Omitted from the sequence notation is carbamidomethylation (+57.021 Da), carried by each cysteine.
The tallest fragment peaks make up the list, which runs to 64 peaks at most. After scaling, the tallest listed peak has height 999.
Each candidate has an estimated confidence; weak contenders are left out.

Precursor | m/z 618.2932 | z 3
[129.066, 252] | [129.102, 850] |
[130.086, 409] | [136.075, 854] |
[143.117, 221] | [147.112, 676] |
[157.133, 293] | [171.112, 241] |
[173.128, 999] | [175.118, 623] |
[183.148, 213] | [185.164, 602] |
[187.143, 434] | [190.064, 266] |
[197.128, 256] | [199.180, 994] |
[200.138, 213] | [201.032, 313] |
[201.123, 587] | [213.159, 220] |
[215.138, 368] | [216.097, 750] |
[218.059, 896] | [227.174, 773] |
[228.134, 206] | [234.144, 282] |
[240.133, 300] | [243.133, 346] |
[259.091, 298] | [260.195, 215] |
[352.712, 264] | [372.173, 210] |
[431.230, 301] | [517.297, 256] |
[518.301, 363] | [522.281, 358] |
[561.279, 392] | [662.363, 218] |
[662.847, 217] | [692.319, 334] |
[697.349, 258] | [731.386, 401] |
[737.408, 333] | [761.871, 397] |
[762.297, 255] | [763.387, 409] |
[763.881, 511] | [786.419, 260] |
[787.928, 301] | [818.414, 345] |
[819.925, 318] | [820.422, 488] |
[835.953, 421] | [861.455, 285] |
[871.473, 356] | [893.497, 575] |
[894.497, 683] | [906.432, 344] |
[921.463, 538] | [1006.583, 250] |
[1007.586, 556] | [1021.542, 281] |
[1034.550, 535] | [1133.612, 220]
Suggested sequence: GCIEEMVLSIDRSESK
Confidence: strong, 90%
Could also be: none
Modifications: only the fixed ones
Mass error: -6.9 ppm
Cleavages seen: 8 of 15
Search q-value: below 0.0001
Taxon: Sparus aurata
Assignments:
[129.066, 252] = n/a | [129.102, 850] = y1-H2O |
[130.086, 409] = y1-NH3 | [136.075, 854] = n/a |
[143.117, 221] = n/a | [147.112, 676] = y1 |
[157.133, 293] = n/a | [171.112, 241] = n/a |
[173.128, 999] = n/a | [175.118, 623] = n/a |
[183.148, 213] = n/a | [185.164, 602] = n/a |
[187.143, 434] = n/a | [190.064, 266] = a2 |
[197.128, 256] = n/a | [199.180, 994] = n/a |
[200.138, 213] = n/a | [201.032, 313] = n/a |
[201.123, 587] = n/a | [213.159, 220] = n/a |
[215.138, 368] = n/a | [216.097, 750] = n/a |
[218.059, 896] = b2 | [227.174, 773] = n/a |
[228.134, 206] = n/a | [234.144, 282] = y2 |
[240.133, 300] = n/a | [243.133, 346] = n/a |
[259.091, 298] = n/a | [260.195, 215] = n/a |
[352.712, 264] = n/a | [372.173, 210] = n/a |
[431.230, 301] = n/a | [517.297, 256] = n/a |
[518.301, 363] = n/a | [522.281, 358] = n/a |
[561.279, 392] = n/a | [662.363, 218] = n/a |
[662.847, 217] = n/a | [692.319, 334] = n/a |
[697.349, 258] = y12++ | [731.386, 401] = n/a |
[737.408, 333] = n/a | [761.871, 397] = y13++ |
[762.297, 255] = n/a | [763.387, 409] = n/a |
[763.881, 511] = n/a | [786.419, 260] = n/a |
[787.928, 301] = n/a | [818.414, 345] = y14++ |
[819.925, 318] = n/a | [820.422, 488] = n/a |
[835.953, 421] = n/a | [861.455, 285] = n/a |
[871.473, 356] = n/a | [893.497, 575] = n/a |
[894.497, 683] = n/a | [906.432, 344] = n/a |
[921.463, 538] = y8 | [1006.583, 250] = n/a |
[1007.586, 556] = n/a | [1021.542, 281] = n/a |
[1034.550, 535] = y9 | [1133.612, 220] = y10

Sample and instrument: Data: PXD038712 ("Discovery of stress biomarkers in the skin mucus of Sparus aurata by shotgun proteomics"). Taxon: Sparus aurata. Recorded for this sample: material: skin mucus; treatment: hypoxia. Digestion was done with trypsin. These spectra were measured on Q Exactive.